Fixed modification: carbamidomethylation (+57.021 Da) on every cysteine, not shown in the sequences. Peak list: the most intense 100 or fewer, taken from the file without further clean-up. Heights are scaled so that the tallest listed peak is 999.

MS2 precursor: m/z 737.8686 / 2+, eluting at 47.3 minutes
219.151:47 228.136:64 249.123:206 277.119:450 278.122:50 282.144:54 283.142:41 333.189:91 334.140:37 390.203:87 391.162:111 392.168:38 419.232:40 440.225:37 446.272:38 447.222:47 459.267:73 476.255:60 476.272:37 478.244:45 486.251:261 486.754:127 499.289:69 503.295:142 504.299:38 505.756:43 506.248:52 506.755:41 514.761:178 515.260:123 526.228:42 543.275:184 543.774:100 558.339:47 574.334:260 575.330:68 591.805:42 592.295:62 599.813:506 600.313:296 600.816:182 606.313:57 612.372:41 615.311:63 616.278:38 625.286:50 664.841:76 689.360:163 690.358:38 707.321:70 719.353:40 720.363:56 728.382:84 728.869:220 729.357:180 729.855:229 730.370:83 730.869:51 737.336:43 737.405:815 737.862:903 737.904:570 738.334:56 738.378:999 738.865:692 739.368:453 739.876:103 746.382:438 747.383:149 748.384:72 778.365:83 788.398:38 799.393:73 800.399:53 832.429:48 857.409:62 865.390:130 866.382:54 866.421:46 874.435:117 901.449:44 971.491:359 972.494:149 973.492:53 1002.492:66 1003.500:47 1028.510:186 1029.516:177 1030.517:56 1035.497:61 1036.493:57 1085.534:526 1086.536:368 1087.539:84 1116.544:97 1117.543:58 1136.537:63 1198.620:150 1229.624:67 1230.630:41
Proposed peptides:
1. FEIGGPQGDAGLTGR (prob. 0.99)
Modifications: none; Molecular formula: C63H99N19O22; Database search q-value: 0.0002; Observed mass: 1473.723 Da; Order not shown by the fragments: F1-E2, T13-R15
Peaks accounted for: internal IGG at 228.136; a2 at 249.123; b2 at 277.119; b2 M+1 at 278.122; internal GPQ at 283.142; y3 at 333.189; b3 at 390.203; a4 at 419.232; y4 at 446.272; b4 at 447.222; y10++ at 486.251; y10++ M+1 at 486.754; y5 at 503.295; y5 M+1 at 504.299; y11-H2O++ at 505.756; y11-NH3++ at 506.248; y11++ at 514.761; y11++ M+1 at 515.260; internal PQGDAG at 526.228; y12++ at 543.275; y12++ M+1 at 543.774; y6 at 574.334; y13++ at 599.813; y13++ M+1 at 600.313; y13++ M+2 at 600.816; y7 at 689.360; y7 M+1 at 690.358; y8-H2O at 728.382; precursor-H2O++ at 728.869; b7 at 729.357; y8 at 746.382; y8 M+1 at 747.383; y8 M+2 at 748.384; y9-NH3 at 857.409; y9 at 874.435; y10 at 971.491; y10 M+1 at 972.494; y10 M+2 at 973.492; y11 at 1028.510; y11 M+1 at 1029.516; y11 M+2 at 1030.517; y12 at 1085.534; y12 M+1 at 1086.536; y12 M+2 at 1087.539; y13 at 1198.620

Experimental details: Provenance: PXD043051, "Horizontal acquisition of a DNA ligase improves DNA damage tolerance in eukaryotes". Sample organism: Adineta vaga. The peptides result from digestion with trypsin. MS used: timsTOF Pro.